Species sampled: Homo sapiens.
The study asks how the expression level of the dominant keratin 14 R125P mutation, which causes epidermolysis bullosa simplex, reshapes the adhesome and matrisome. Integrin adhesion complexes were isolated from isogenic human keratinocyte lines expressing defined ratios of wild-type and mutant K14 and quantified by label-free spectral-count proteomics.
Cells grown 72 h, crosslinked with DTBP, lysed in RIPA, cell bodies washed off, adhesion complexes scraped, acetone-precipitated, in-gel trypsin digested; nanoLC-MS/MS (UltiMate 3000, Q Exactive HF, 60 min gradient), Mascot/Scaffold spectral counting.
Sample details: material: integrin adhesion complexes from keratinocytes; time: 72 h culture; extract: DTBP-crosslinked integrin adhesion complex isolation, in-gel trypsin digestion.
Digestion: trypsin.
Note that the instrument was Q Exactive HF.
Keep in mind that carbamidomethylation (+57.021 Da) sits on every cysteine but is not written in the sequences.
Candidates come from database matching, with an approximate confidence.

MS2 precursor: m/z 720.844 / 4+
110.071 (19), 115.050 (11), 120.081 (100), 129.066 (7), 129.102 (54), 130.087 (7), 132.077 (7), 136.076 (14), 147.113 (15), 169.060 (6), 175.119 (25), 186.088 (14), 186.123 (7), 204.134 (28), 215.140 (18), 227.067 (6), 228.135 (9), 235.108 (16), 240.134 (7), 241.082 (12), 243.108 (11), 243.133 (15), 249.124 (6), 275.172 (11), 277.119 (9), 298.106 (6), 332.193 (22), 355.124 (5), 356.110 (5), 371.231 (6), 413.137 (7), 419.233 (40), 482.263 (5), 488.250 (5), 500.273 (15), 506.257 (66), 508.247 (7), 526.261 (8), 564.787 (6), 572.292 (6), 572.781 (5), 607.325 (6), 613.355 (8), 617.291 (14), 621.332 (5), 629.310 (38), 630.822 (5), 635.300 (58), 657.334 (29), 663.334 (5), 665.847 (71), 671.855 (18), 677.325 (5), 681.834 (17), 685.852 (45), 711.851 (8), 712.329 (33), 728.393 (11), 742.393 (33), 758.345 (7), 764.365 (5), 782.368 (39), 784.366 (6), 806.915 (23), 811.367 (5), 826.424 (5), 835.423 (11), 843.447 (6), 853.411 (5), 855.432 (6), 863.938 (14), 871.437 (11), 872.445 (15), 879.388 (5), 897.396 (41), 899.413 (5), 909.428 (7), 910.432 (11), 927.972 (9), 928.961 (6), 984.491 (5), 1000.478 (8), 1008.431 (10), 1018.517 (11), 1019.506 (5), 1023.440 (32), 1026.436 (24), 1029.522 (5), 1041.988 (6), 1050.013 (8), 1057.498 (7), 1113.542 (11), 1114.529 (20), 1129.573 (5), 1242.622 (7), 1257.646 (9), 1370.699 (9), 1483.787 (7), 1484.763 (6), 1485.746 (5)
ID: LEKEIETYHNLLEGGQEDFESSGAGK (prob. 0.99)
PTMs: none | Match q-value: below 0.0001 | From protein: Keratin, type I cytoskeletal 9 (KRT9, P35527) | Species: Homo sapiens | Order taken from the database: L1-E2, Y8-H9
Labelled peaks:
y1 147.11
y2 204.13
y3 275.17
y4 332.19
y6 506.26
y7 635.30
y8 782.37
y9 897.40
y10 1026.44
b2 243.13
b3 371.23
b4 500.27
b5 613.36
b6 742.39
b7 843.45
b9++ 572.29
b10++ 629.31
b11 1370.70
b11++ 685.85
b12 1483.79
b13++ 806.92
b14++ 835.42
b15++ 863.94
b16++ 927.97
y1-H2O 129.10
y1-NH3 130.09
y2-H2O 186.12
y6-H2O 488.25
y7-H2O 617.29
y8-H2O 764.37
y9-H2O 879.39
y10-H2O 1008.43
b4-H2O 482.26
b7-NH3 826.42
b19-H2O++ 1114.53
a2 215.14
internal GG 115.05
internal GA 129.07
internal GQ 186.09
internal NL 228.14
internal GGQ 243.11
internal FE-CO 249.12
internal FE 277.12
immonium H 110.07
immonium F 120.08
immonium Y 136.08